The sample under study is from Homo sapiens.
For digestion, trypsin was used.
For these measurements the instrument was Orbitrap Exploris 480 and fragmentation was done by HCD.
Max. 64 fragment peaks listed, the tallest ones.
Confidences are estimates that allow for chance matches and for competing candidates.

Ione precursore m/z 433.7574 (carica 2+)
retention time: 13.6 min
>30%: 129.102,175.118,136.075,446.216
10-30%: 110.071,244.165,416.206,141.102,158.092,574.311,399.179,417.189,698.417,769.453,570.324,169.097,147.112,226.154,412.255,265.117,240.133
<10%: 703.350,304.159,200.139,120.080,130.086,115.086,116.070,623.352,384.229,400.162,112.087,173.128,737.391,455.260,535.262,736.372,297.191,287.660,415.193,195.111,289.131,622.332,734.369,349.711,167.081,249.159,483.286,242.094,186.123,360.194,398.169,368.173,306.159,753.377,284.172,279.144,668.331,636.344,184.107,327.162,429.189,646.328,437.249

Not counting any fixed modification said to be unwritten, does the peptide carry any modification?
No, nothing to report.

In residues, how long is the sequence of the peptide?
Its length is 9 residues.

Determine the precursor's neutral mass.
865.500 Da; that is (m/z − 1.00728) times 2.

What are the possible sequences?
* PAKSAPAPK (99%)

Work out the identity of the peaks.
129.102 = y1-18, 130.086 = y1-17, 141.102 = a2, 147.112 = y1, 169.097 = b2, 226.154 = y2-18, 240.133 = int(APA), 244.165 = y2, 297.191 = b3, 349.711 = y7^2, 412.255 = y4, 437.249 = b5-18, 455.260 = b5, 483.286 = y5, 570.324 = y6, 623.352 = b7, 698.417 = y7, 769.453 = y8

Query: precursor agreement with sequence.
A theoretical m/z of 433.7584 puts the error at -2.2 ppm.